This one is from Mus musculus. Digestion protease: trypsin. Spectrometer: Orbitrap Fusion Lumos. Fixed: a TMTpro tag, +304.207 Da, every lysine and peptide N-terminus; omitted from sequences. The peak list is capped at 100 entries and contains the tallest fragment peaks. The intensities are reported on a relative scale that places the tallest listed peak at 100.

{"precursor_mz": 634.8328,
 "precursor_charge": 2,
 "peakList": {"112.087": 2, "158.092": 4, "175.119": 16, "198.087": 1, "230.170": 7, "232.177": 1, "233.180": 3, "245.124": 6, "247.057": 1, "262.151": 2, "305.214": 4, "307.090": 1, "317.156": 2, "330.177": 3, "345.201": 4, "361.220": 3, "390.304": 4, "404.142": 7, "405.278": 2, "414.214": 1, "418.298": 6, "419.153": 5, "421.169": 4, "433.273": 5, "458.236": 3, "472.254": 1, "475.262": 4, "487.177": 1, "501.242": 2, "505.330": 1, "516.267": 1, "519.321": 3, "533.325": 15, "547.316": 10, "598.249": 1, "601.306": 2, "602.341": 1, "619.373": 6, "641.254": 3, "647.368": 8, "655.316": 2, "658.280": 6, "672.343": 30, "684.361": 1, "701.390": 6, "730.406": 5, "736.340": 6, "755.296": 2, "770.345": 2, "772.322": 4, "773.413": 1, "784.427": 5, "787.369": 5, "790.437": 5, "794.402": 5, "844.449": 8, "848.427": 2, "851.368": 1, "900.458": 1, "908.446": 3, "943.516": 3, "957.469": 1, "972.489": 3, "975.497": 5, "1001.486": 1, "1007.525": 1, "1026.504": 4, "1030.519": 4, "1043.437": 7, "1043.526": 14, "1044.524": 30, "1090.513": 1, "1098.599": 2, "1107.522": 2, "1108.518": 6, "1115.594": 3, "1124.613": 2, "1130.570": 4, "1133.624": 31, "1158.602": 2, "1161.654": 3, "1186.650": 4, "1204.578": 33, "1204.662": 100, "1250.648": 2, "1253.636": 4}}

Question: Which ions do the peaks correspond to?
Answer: 175.119 [y1]; 262.151 [y2]; 361.220 [y3]; 475.262 [y4]; 736.340 [y6]; 851.368 [y7]; 418.298 [b1]; 533.325 [b2]; 647.368 [b3]; 794.402 [b4]; 908.446 [b5]; 158.092 [y1-NH3]; 245.124 [y2-NH3]; 458.236 [y4-NH3]; 672.343 [y6-CH4SO]; 787.369 [y7-CH4SO]; 730.406 [b4-CH4SO]; 844.449 [b5-CH4SO]; 943.516 [b6-CH4SO]; 390.304 [a1]; 505.330 [a2]; 619.373 [a3]; 112.087 [imm. R-NH3]; 305.214 [whole tag]

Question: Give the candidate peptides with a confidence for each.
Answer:
  LDNM[Oxidation]NVSR (secure)

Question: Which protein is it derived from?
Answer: E3 ubiquitin-protein ligase HUWE1 (Huwe1, Q7TMY8), residues 3396 to 3403.

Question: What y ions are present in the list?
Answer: y1, y2, y3, y4, y6 and y7.

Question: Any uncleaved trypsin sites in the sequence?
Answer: Zero missed sites.